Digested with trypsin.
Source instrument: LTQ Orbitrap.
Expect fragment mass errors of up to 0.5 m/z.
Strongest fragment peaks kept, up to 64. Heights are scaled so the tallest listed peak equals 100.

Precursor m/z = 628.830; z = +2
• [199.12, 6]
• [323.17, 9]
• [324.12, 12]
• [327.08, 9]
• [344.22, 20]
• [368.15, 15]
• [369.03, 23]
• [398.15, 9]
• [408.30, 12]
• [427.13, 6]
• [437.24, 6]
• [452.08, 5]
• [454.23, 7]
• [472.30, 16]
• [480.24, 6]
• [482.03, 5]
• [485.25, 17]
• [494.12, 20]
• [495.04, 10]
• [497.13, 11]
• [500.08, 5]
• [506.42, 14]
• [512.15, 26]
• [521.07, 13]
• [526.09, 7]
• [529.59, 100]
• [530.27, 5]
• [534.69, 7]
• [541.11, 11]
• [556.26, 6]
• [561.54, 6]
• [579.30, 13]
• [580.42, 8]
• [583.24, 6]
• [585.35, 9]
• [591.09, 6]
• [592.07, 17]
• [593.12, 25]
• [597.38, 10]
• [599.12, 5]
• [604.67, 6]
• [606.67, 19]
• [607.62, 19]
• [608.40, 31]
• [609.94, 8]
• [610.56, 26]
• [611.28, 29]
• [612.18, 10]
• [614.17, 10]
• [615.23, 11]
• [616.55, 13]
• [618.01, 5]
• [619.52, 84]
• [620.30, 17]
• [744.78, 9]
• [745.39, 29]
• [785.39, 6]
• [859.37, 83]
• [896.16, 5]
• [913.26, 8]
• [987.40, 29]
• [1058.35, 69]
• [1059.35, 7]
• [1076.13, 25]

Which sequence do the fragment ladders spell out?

Precursor record: m/z 628.830 | charge 2+ | neutral mass 1255.645 Da.

With water plus a proton (19.018) as the starting point, the y ladder from the C-terminus reads:
y? 344.22: +325.20 = a gap, left open
y? 472.30: +128.08 = K/Q
y? 745.39: +273.09 = tentatively C(+57.02) + L/I, or S + W, order unknown
y? 859.37: +113.98 = N
y? 987.40: +128.03 = K/Q
y? 1058.35: +70.95 = A
Subtracting the last y ion from MH+: 198.30 = tentatively P + T, or V + V, order unknown

Reading from the N-terminal end, the b series starts at a proton (1.007):
b2 199.12: +198.11 = tentatively P + T, or V + V, order unknown
b4 398.15: +199.03 = tentatively A + K/Q, order unknown
b5 512.15: +114.00 = N
b7 785.39: +273.24 = tentatively C(+57.02) + L/I, or S + W, order unknown
b8 913.26: +127.87 = K/Q
Last b -> MH+ - H2O (whole peptide): 325.38 = a gap, left open

Partial sequence: {198.11}A(K/Q)N{273.24}(K/Q){325.20}.

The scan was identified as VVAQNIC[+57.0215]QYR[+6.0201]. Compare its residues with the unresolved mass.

198.11 = VV (calculated 198.137)
273.24 = IC[+57.0215] (calculated 273.115)
325.20 = YR[+6.0201] (calculated 325.185)
The whole peptide comes to 1255.644 Da, against 1255.645 measured.

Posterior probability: 0.99
Marked peaks:
199.12 → b2
327.08 → y2-NH3
344.22 → y2
398.15 → b4
454.23 → y3-H2O
472.30 → y3
494.12 → b5-H2O or y7 2+
512.15 → b5
529.59 → y8 2+
579.30 → y9 2+
608.40 → b6-NH3
614.17 → y4-H2O
615.23 → y4-NH3
619.52 → parent-H2O 2+
745.39 → y5
785.39 → b7
859.37 → y6
913.26 → b8
987.40 → y7
1058.35 → y8